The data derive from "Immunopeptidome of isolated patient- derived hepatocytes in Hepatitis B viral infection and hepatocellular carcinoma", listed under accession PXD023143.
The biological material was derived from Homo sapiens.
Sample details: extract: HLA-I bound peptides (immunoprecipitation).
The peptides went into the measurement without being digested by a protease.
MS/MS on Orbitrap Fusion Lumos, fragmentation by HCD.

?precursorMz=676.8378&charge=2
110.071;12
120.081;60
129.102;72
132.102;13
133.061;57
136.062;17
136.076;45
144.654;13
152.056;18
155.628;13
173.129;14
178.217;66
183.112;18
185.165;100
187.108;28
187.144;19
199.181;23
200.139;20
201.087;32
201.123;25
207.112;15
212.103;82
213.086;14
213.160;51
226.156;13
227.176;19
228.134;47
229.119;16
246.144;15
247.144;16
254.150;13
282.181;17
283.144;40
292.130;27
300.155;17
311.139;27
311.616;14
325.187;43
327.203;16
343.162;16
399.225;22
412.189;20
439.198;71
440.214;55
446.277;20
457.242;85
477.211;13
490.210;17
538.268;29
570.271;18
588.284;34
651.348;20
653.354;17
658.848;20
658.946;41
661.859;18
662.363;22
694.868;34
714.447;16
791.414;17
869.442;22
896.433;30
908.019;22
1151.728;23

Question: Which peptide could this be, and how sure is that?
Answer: FYQVLNMPNLN
Confidence in the match: 0.99

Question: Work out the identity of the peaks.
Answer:
120.081 imm F
133.061 y1
136.076 imm Y
228.134 y2-18
229.119 y2-17
246.144 y2
283.144 a2
311.139 b2
325.187 int PNL
327.203 int VLN
343.162 y3-17
439.198 b3
440.214 y4-17
457.242 y4
538.268 b4
588.284 y5
651.348 b5
896.433 b7

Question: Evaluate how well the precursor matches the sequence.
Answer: Error in ppm: +1.2 (calculated m/z 676.8370).